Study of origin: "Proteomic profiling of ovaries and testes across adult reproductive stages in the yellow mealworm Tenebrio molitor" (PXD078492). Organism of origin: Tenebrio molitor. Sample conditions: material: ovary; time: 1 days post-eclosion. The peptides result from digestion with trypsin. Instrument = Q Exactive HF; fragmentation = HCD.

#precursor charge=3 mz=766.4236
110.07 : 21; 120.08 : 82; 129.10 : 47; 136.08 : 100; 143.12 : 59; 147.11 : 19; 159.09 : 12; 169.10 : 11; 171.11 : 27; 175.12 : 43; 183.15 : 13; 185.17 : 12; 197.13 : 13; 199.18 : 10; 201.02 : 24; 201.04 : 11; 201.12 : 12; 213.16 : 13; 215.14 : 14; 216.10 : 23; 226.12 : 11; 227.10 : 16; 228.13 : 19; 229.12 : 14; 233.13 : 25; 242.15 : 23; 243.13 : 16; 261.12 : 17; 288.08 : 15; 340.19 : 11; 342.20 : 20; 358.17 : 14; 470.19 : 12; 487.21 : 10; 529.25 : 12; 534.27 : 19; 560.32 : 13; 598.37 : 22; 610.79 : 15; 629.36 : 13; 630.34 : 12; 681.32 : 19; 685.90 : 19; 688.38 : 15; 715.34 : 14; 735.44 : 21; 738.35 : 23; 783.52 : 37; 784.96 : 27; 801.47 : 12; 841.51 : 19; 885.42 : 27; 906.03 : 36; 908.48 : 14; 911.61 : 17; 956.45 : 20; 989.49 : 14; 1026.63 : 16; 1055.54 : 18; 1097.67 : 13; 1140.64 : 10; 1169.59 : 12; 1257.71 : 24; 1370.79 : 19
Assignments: {"y1+ +R": 175.12, "y7+": 783.52, "y8+ +K": 911.61, "y9+ +D": 1026.63, "y10+ +A": 1097.67, "y11+ +C(cam)": 1257.71, "y11++": 629.36, "y12+ +L": 1370.79, "y12++": 685.90, "y13++ +V": 735.44, "y14++ +V": 784.96, "y15++ +L": 841.51, "y16++ +E": 906.03, "b5+": 487.21, "b5-NH3+": 470.19, "VEL internal": 342.20}
Top candidate: GDTNVELVVLC(cam)ADKPTLALLR
Certainty: almost certain
Modifications: carbamidomethylation on C11; Molecular formula: C100H173N27O32S; Calculated monoisotopic mass: 2296.2461 Da; From protein: Zinc finger RNA-binding protein (GEV33_011896, A0A8J6H335); Residues: 375-395; Taxon: Tenebrio molitor; Measured neutral mass: 2296.249 Da; Order not fixed by the main ion series: G1-V5, P15-L20